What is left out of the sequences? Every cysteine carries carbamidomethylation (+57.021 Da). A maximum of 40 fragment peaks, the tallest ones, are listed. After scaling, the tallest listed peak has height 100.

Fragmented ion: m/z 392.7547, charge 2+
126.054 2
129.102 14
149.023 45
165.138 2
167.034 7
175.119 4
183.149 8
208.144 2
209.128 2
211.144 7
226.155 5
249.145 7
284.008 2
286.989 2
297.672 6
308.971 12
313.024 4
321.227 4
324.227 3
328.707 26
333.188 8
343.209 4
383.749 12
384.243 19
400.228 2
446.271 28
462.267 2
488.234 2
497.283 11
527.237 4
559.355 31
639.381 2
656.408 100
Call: KPLLTGR
Estimated probability: 0.99
Next best: none
Mods: none
Matched intensity: 67%
Bonds covered: 5 of 6
Source protein: Cytochrome P450 2U1 (CYP2U1, Q7Z449)
Position in protein: 521-527
Measured neutral mass: 783.495 Da
Order not fixed by the main ion series: T5-G6
Explained peaks: 175.119 -> y1, 333.188 -> y3, 446.271 -> y4, 559.355 -> y5, 656.408 -> y6, 328.707 -> y6++, 226.155 -> b2, 639.381 -> y6-NH3, 208.144 -> b2-H2O, 209.128 -> b2-NH3, 321.227 -> b3-H2O, 383.749 -> p-H2O++, 384.243 -> p-NH3++, 183.149 -> int. PL-CO, 211.144 -> int. PL, 324.227 -> int. PLL

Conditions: organism=Homo sapiens. The protein sample was treated with trypsin for digestion. Fragmented by HCD.